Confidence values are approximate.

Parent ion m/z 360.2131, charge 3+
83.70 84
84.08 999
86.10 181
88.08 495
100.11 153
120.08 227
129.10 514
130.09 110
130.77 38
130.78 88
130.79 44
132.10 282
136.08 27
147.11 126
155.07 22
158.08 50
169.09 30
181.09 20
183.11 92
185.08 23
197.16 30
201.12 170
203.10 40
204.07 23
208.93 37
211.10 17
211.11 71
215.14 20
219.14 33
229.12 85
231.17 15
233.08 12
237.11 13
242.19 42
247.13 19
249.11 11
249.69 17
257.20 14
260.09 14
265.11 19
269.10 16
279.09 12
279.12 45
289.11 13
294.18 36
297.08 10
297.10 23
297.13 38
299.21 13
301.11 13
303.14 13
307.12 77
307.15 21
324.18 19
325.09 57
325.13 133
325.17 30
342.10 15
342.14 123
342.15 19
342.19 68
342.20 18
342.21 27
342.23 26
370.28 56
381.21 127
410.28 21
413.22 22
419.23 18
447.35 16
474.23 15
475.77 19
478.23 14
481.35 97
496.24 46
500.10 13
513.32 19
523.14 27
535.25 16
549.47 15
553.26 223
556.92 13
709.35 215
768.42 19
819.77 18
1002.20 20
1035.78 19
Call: KLKGVGDSFK (very high)
Mass error: -0.7 ppm | Intensity explained: 49% | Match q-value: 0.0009 | Source protein: Hypoxia up-regulated protein 1 (HYOU1, Q9Y4L1) | Order not shown by the fragments: G4-V5
Assignments: immonium K-NH3 = 84.08 | immonium L/I = 86.10 | immonium F = 120.08 | y1-H2O = 129.10 | y1-NH3 = 130.09 | y1 = 147.11 | b2 = 242.19 | GDS internal = 260.09 | y2 = 294.18 | LKG internal = 299.21 | KGVG internal = 342.21 | b3 = 370.28 | y3 = 381.21 | b4-NH3 = 410.28 | y8²⁺ = 419.23 | y9²⁺ = 475.77 | y4-H2O = 478.23 | y4 = 496.24 | y5-H2O = 535.25 | y5 = 553.26 | y7 = 709.35 | b8-NH3 = 768.42

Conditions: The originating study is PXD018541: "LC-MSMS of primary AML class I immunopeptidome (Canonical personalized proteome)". organism=Homo sapiens. Recorded for this sample: material: leukemic blasts; clinical group: acute myeloid leukemia; extract: MHC class I peptides. Digestion enzyme: none used. Analysis was carried out on Q Exactive HF.